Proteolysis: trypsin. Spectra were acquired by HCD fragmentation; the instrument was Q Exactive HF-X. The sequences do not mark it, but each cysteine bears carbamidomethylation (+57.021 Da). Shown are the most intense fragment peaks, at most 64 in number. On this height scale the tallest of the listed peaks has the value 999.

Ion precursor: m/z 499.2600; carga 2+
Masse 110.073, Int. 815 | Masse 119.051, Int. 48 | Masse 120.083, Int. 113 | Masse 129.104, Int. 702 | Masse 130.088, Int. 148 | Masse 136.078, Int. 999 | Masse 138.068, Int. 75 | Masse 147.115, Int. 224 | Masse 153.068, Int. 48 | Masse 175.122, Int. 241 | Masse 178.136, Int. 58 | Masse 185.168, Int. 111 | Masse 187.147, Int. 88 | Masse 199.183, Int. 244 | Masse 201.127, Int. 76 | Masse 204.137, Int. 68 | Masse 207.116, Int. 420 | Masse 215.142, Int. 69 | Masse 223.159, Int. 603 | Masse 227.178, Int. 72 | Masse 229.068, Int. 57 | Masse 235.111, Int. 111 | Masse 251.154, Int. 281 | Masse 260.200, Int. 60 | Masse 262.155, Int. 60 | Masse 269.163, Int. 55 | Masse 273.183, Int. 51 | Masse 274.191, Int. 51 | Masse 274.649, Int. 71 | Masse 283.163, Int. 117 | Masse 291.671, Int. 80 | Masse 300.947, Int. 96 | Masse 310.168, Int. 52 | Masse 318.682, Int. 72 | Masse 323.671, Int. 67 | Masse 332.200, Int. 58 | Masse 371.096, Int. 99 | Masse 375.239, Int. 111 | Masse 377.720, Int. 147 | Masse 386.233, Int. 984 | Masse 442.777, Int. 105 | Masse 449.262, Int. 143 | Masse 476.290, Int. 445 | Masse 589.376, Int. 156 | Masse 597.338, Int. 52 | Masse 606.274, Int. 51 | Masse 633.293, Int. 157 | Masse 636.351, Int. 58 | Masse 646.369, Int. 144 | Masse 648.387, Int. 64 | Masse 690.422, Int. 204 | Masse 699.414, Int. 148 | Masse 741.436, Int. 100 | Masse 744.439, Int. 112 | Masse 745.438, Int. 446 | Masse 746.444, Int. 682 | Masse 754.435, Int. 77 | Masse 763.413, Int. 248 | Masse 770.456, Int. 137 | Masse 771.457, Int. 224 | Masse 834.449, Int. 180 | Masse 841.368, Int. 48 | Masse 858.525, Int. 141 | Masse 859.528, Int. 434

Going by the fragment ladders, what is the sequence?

Precursor at m/z 499.2600 and 2+, hence neutral mass 996.505 Da.

y series, read from the C-terminus, starting from water plus a proton (19.018):
y1 147.115: +128.097 = K
y2 260.200: +113.085 = L/I
y ion 648.387: +388.187 = an unread stretch
y ion 763.413: +115.026 = D
y ion 834.449: +71.036 = A
Mass difference, last y ion to MH+: 163.06 = Y

Sequence with mass gaps: YAD(388.187 Da)LK. Read L as L or I.

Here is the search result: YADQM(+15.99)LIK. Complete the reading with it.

- QM(+15.99)L: calculated 388.178, observed 388.187
Calculated mass 996.495 Da; observed 996.505 Da.

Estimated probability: 0.99
Peak identities: immonium Y (136.078), y1-H2O (129.104), a2 (207.116), y6 (763.413), y1 (147.115), y7 (834.449), y1-NH3 (130.088), y6-CH4SO (699.414), y7-CH4SO (770.456), b2 (235.111), y5 (648.387), y2 (260.200)
Likely interfering peptide: IKDAAM(+15.99)ASTITLSR (3+, m/z 498.61): y1 (175.122), y2 (262.155), y3 (375.239), y4 (476.290), y5 (589.376), y6 (690.422)